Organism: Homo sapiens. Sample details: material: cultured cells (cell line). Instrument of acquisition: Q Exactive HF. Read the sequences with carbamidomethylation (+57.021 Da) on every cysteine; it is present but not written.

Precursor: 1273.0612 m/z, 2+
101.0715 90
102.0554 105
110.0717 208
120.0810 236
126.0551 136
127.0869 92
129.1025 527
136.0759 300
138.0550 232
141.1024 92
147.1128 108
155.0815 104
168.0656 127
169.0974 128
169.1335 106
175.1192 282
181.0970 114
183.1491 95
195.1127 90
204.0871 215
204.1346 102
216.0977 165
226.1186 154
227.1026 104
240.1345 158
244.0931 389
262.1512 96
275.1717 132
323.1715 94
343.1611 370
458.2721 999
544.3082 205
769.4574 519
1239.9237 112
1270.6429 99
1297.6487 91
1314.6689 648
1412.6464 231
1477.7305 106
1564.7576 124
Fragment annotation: none made
Possible sequences: unknown